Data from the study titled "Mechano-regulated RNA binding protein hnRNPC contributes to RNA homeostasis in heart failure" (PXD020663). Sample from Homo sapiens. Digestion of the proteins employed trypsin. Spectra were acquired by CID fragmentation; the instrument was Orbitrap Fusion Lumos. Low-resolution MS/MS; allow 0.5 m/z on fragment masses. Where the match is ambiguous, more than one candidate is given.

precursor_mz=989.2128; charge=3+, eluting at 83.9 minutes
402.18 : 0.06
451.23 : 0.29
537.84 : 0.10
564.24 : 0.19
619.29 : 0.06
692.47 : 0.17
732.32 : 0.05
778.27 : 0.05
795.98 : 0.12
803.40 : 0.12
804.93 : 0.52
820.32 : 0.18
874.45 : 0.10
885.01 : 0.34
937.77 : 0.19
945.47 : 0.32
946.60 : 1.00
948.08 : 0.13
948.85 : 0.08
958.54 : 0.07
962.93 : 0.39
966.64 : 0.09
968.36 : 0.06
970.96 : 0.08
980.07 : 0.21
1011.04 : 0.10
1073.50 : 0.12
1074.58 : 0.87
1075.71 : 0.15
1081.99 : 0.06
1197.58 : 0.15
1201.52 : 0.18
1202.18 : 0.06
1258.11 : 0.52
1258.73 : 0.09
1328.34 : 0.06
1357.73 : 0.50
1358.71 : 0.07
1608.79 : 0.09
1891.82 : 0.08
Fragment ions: y1 +K[+304.2071] 451.23; y2 +L 564.24; y3 +Q 692.47; y4 +Q 820.32; y7 +TLY 1197.58; y11 1608.79; y11^2 804.93; y13 +PW 1891.82; y13^2 946.60; y14^2 +E 1011.04; y16^2 +AA 1081.99; b3 +[+304.2071]-VSQ 619.29; b4 +I 732.32; b5 +A 803.40; b5^2 402.18; b6 +A 874.45; b7 +A 945.47; b8 +E 1074.58; b8^2 537.84; b10 +PW 1357.73; b14^2 885.01; b19^2 1201.52; b20^2 +L 1258.11; y11-H2O^2 795.98; y13-H2O^2 or y13-NH3^2 937.77; b8 isotope 1075.71; b10 isotope 1358.71
Rank 1: [+304.2071]-VSQIAAAEPWPENATLYQQLK[+304.2071] (99%)
PTMs: a TMTpro tag on the N-terminus and a TMTpro tag on K21
Elemental formula: C123[13C]14H215N29[15N]4O39
Theoretical neutral mass: 2964.6206 Da
Matched intensity: 81%
Cleavages seen: 12 of 20
Protein match: Metaxin-2 (MTX2, O75431)
Location: 9-29
Organism: Homo sapiens
Termini: one end was not made by the enzyme